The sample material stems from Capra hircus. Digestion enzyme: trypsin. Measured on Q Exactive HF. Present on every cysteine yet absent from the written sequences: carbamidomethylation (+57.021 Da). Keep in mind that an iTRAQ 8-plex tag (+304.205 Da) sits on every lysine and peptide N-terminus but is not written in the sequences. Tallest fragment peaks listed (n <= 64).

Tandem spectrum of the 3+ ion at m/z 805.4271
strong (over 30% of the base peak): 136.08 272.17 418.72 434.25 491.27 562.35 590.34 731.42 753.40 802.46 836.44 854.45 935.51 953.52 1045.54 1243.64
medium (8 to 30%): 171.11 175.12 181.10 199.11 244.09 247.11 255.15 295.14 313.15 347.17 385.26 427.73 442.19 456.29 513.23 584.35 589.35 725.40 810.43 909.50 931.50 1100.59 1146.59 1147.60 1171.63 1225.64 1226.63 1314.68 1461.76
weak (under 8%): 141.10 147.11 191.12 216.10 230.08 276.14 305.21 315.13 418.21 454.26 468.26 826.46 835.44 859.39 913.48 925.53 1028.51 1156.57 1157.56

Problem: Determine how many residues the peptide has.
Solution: It contains 19 residues.

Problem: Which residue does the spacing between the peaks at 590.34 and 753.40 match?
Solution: The spacing comes out at 163.06. That corresponds to tyrosine (Y), residue mass 163.06.

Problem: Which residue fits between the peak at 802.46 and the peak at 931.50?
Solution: The separation is 129.04, consistent with glutamate (E) at residue mass 129.04.

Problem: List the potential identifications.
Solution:
1. EGVYTVFAPTNEAFQALPR (99%)

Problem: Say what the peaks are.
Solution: 136.08 (imm. Y) | 171.11 (PT-CO internal) | 175.12 (y1) | 181.10 (PT-H2O internal) | 199.11 (PT internal) | 216.10 (TN internal) | 244.09 (NE internal) | 255.15 (y2-NH3) | 272.17 (y2) | 276.14 (FQ internal) | 295.14 (PTN-H2O internal) | 313.15 (PTN internal) | 315.13 (NEA internal) | 347.17 (AFQ internal) | 385.26 (y3) | 434.25 (b1) | 442.19 (PTNE internal) | 456.29 (y4) | 491.27 (b2) | 513.23 (PTNEA internal) | 562.35 (a3) | 584.35 (y5) | 590.34 (b3) | 731.42 (y6) | 753.40 (b4) | 802.46 (y7) | 826.46 (a5) | 836.44 (b5-H2O) | 854.45 (b5) | 913.48 (y8-H2O) | 925.53 (a6) | 931.50 (y8) | 935.51 (b6-H2O) | 953.52 (b6) | 1028.51 (y9-NH3) | 1045.54 (y9) | 1100.59 (b7) | 1146.59 (y10) | 1171.63 (b8) | 1225.64 (y11-H2O) | 1226.63 (y11-NH3) | 1243.64 (y11) | 1314.68 (y12) | 1461.76 (y13)

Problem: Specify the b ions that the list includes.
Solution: b1, b2, b3, b4, b5, b6, b7 and b8.